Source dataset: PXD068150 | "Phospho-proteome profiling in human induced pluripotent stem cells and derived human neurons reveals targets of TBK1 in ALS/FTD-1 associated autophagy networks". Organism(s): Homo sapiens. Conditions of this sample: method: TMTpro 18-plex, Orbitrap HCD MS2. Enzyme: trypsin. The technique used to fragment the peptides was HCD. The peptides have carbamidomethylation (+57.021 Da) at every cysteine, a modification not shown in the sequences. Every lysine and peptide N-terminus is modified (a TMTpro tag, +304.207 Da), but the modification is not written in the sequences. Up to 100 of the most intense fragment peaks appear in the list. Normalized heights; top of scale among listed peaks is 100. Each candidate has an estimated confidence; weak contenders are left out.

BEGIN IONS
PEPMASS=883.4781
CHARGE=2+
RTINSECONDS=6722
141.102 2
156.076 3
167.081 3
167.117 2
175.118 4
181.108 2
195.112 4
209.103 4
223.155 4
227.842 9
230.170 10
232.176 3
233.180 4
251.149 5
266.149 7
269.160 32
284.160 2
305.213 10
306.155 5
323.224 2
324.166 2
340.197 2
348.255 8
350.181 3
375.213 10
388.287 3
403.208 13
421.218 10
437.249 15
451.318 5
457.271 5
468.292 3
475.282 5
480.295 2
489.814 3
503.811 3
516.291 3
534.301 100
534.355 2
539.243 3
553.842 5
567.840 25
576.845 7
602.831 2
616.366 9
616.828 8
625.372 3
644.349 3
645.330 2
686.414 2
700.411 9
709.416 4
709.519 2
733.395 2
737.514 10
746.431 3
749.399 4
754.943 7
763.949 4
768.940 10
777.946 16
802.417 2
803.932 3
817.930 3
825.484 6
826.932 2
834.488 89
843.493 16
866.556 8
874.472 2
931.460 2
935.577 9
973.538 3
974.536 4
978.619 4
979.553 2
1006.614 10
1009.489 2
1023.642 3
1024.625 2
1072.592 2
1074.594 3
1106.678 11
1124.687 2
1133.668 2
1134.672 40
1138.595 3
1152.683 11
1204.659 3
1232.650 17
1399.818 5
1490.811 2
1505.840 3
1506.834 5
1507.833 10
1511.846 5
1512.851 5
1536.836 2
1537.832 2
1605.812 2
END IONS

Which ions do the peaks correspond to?
* 269.16 = y2
* 340.20 = y3
* 437.25 = y4
* 534.30 = y5
* 733.40 = y7
* 737.51 = b1
* 866.56 = b2
* 1232.65 = b5
* 616.83 = b5²⁺
* 749.40 = b8²⁺
* 817.93 = b9²⁺
* 251.15 = y2-H2O
* 645.33 = y6-NH3
* 802.42 = y8-H3PO4
* 931.46 = y9-H3PO4
* 935.58 = b3-H3PO4
* 1006.61 = b4-H3PO4
* 1134.67 = b5-H3PO4
* 567.84 = b5-H3PO4²⁺
* 616.37 = b6-H3PO4²⁺
* 1399.82 = b8-H3PO4
* 700.41 = b8-H3PO4²⁺
* 768.94 = b9-H3PO4²⁺
* 709.52 = a1
* 1204.66 = a5
* 834.49 = parent-H3PO4²⁺
* 874.47 = parent-H2O²⁺
* 167.12 = int(PP-CO)
* 181.11 = int(AH-CO)
* 195.11 = int(PP)
* 209.10 = int(AH)
* 266.15 = int(PPA)
* 306.16 = int(PAH)
* 403.21 = int(PPAH)
* 305.21 = cleaved tag

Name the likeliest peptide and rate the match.
KES[+79.9663]AQPPAHL - secure, 99%

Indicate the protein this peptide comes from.
Copper chaperone for superoxide dismutase (CCS, O14618), residues 265 to 274.

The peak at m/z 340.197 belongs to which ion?
Assignment for m/z 340.197: y3, i.e. the last 3 residues (AHL), charge 1+.

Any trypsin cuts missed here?
Cleavage was missed after K1, for a total of 1.